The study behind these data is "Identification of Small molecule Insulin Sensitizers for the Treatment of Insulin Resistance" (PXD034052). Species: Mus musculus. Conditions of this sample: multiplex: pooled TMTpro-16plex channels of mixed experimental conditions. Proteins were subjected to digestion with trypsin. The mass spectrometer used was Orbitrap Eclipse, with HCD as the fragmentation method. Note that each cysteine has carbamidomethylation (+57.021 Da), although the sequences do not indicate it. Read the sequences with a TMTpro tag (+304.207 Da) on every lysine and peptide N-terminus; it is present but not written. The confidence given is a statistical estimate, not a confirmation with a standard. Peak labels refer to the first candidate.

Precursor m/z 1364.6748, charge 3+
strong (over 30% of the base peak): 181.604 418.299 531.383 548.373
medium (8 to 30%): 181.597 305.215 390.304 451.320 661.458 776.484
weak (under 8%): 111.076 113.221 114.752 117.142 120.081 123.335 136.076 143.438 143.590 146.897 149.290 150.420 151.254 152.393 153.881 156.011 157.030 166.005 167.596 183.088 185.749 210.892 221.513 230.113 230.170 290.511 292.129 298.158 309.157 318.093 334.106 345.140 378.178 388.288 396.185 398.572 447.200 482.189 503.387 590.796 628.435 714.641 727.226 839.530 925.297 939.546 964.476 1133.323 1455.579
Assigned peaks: 451.320: y1 +K; 548.373: y2 +P; 661.458: y3 +L; 776.484: y4 +D; 939.546: y5 +Y; 418.299: b1 +L; 531.383: b2 +L; 628.435: b3 +P; 839.530: b5 +PN; 390.304: a1; 503.387: a2; 230.113: int. SAA; 292.129: int. YQ; 309.157: int. PPN; 318.093: int. DSD; 334.106: int. SDM; 345.140: int. DSAA; 396.185: int. PPNS; 120.081: immonium F; 136.076: immonium Y; 305.215: tag ion
Best candidate: LLPPNSSSSSFSYQFSDLDSAAVDSDMYDLPK [0.90]
PTMs: only the fixed ones
Formula: C169[13C]14H277N37[15N]4O62S
Explained intensity: 66%
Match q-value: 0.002
Source protein: Emerin (Emd, O08579)
Species: Mus musculus